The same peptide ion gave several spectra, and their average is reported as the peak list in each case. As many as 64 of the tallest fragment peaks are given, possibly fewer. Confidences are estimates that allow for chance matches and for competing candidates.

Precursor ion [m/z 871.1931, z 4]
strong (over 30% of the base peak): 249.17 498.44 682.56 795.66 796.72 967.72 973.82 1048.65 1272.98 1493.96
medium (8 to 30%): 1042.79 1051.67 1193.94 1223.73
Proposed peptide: YLGM(+15.99)VNMIGTHFEENHVATGFANHLAIPILR
Confidence in the match: 0.45
Alternative assignments: YLGMVNM(+15.99)IGTHFEENHVATGFANHLAIPILR (confidence 0.45)
The peaks do not settle the modification site.
Fragment ions (best match): a2+ 249.17, y4+ 498.44, y6+ 682.56, y7+ 795.66, y19-H2O++ 1042.79, y19++ 1051.67, y21++ 1193.94, y23++ 1272.98, y14+ 1493.96

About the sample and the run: The sample analysed here came from Zea mays. Peptides were fragmented with HCD. Fragment masses are of low resolution, good to about 0.5 m/z.